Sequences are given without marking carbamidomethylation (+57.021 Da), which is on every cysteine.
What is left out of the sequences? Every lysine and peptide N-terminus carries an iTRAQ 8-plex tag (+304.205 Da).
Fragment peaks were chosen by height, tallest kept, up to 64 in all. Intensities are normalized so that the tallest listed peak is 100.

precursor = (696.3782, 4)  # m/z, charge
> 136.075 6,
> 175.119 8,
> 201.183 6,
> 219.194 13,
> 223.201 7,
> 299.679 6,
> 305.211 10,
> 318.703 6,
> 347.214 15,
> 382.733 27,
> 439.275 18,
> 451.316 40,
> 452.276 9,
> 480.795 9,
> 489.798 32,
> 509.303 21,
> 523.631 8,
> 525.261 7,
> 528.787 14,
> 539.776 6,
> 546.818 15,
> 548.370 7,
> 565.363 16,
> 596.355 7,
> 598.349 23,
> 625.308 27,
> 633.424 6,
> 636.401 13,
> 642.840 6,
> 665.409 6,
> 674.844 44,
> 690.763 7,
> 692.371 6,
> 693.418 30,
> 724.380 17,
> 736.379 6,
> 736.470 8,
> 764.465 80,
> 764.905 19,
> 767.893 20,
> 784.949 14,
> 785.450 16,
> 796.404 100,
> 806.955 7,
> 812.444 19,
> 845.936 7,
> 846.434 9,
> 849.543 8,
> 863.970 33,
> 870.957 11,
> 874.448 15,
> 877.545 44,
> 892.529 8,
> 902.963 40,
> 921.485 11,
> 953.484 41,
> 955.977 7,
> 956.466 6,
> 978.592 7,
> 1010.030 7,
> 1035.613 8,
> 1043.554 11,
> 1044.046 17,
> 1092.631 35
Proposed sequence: FLAGAITGGVGSVVGNPFDVM(ox)K + a sodium ion in place of a proton (+21.982 Da) (site open)
Estimated probability: 90%
From protein: Uncharacterized protein (PTTT1_LOCUS16553, A0A8J9TJ69)
Protein positions: 71-92
Peak identities: [(451.316, "y1"), (598.349, "y2"), (299.679, "y2²⁺"), (539.776, "y6²⁺"), (625.308, "y8²⁺"), (674.844, "y9²⁺"), (724.380, "y10²⁺"), (767.893, "y11²⁺"), (796.404, "y12²⁺"), (845.936, "y13²⁺"), (874.448, "y14²⁺"), (902.963, "y15²⁺"), (953.484, "y16²⁺"), (1010.030, "y17²⁺"), (452.276, "b1"), (565.363, "b2"), (636.401, "b3"), (693.418, "b4"), (764.465, "b5"), (877.545, "b6"), (978.592, "b7"), (1035.613, "b8"), (1092.631, "b9"), (633.424, "y3-CH4SO"), (642.840, "y9-CH4SO²⁺"), (870.957, "y15-CH4SO²⁺"), (921.485, "y16-CH4SO²⁺"), (849.543, "a6"), (305.211, "tag ion"), (846.434, "y13²⁺ iso1")]

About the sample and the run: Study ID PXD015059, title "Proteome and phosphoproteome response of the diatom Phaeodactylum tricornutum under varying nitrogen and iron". The material is from Phaeodactylum tricornutum. The sample: material: cells. The protein sample was treated with trypsin for digestion. The mass spectrometer was LTQ Orbitrap Velos.